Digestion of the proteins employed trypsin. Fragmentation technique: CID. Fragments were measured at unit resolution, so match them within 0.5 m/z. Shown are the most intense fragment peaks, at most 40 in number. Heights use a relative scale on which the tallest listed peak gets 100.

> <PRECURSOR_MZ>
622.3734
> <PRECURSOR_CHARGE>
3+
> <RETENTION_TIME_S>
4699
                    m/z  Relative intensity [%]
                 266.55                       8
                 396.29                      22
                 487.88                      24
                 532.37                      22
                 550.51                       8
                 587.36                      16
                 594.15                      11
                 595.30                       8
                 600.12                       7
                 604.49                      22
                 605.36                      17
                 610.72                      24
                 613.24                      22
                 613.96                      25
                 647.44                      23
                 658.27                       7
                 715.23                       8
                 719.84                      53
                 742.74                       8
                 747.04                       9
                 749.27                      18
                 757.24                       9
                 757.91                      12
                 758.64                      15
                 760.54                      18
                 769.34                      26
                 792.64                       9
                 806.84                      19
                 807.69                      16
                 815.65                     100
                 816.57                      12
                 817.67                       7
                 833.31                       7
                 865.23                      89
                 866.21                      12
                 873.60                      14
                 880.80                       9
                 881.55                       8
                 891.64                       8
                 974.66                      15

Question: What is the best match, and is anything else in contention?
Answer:
1. K(+8)VNSLEIVTLLDK(+8)PNR(+10) (99%)

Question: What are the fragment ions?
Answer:
396.29 y(3)+
487.88 y(8)++ or b(9)-H2O++
532.37 y(4)+
550.51 b(5)+
594.15 y(10)++
647.44 y(5)+
715.23 y(12)++
758.64 y(13)++
760.54 y(6)+
792.64 b(7)+
815.65 y(14)++
865.23 y(15)++
873.60 y(7)+
891.64 b(8)+
974.66 y(8)+

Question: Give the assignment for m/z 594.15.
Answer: The ion observed at m/z 594.15 is y(10)++. It represents the last 10 residues (IVTLLDKPNR), charge 2+.

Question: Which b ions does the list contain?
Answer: b5, b7 and b8.

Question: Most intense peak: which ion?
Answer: m/z 815.65 corresponds to y(14)++, i.e. the last 14 residues (NSLEIVTLLDKPNR), charge 2+.

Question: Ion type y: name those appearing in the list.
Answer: y3, y4, y5, y6, y7, y8, y10, y12, y13, y14 and y15.